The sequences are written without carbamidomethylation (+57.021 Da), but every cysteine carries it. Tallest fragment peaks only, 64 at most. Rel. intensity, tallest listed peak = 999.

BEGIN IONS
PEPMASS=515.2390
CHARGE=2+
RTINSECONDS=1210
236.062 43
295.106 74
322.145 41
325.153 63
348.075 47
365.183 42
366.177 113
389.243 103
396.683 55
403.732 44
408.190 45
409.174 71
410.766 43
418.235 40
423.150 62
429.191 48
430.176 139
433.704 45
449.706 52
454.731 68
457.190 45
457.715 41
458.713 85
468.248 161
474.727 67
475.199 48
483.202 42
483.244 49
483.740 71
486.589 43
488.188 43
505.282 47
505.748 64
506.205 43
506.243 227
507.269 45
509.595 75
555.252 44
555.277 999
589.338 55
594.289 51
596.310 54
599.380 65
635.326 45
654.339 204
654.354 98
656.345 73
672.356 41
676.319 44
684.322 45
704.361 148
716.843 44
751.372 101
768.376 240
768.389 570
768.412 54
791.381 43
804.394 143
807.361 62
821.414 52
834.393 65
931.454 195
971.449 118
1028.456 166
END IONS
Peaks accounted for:
ion	m/z
y4	468.25
y5	555.28
y6	654.34
y7	768.39
b5	475.20
y7-NH3	751.37
y8-NH3++	449.71
b5-H2O	457.19
int SSFS	409.17
Leading candidate: GGM[Oxidation]NVSSFSK
Certainty: high
Molecular formula: C42H68N12O16S
Calculated mass: 1028.4597 Da
Taxon: Chryseobacterium nematophagum
Order not shown by the fragments: G1-M3, S7-K10

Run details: The sample analysed here came from Chryseobacterium nematophagum. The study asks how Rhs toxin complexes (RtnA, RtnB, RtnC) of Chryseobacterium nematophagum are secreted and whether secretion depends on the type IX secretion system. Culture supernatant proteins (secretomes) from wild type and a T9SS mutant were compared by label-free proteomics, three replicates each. Recorded for this sample: material: culture supernatant (secreted proteins); time: overnight culture; extract: TCA precipitation. The proteins had been digested by trypsin. These spectra were measured on timsTOF HT.